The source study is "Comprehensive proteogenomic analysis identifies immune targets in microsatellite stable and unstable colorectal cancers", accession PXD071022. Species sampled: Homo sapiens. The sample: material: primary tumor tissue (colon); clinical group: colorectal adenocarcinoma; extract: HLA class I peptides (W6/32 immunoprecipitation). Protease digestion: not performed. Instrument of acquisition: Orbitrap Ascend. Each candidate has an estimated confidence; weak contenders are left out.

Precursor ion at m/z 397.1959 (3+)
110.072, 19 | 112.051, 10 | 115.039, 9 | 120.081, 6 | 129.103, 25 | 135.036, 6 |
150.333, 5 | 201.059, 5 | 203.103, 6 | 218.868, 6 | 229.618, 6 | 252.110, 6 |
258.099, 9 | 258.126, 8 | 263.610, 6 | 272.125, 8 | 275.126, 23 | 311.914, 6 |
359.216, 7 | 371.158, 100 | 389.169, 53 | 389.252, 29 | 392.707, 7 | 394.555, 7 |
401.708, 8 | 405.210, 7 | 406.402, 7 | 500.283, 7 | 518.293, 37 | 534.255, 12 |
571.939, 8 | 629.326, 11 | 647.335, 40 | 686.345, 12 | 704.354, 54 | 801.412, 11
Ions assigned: 371.158 (b3-H2O+); 704.354 (y6+); 389.169 (b3+); 647.335 (y5+); 518.293 (y4+); 389.252 (y3+); 275.126 (b2+); 110.072 (Imm-H); 686.345 (y6-H2O+); 629.326 (y5-H2O+); 801.412 (y7+); 272.125 (b5++); 500.283 (y4-H2O+); 252.110 (internal HN); 263.610 (b5-NH3++)
Putative IDs:
  HHNPGEETRL (0.99)
Mods: none; Chemical formula: C49H76N18O17; Theoretical neutral mass: 1188.5636 Da; Matched intensity: 71%; Bond coverage: 6 of 9; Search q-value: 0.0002; Source protein: Alkaline phosphatase, tissue-nonspecific isozyme (ALPL, P05186); Neutral mass: 1188.566 Da; Order not fixed by the main ion series: T8-L10